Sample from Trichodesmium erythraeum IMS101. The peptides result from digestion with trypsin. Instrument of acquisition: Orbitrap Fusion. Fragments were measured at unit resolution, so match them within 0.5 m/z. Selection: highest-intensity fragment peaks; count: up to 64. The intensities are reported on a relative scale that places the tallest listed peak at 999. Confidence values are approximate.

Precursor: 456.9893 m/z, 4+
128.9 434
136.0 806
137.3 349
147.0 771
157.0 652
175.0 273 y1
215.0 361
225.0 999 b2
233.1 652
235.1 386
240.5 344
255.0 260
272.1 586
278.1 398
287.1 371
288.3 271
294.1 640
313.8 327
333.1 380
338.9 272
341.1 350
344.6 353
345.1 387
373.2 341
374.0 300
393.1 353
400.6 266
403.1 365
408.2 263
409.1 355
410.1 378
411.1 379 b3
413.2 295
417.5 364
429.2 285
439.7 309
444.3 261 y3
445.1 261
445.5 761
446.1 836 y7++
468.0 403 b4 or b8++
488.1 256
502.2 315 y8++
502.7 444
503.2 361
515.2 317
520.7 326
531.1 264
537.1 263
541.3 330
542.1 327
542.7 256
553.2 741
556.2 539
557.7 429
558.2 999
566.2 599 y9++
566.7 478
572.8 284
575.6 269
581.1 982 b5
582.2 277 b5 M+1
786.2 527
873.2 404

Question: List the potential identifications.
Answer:
- SHWGLIQISDDERLR: 0.99

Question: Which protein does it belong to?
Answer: Glycine cleavage T protein (Aminomethyl transferase) (Tery_4696, Q10VR5), residues 44 to 58.

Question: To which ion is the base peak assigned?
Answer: m/z 225.0 corresponds to b2, i.e. the first 2 residues (SH), charge 1+.

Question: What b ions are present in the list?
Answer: b2, b3 and b5.

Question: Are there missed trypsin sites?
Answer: 1; cleavage was missed after R13.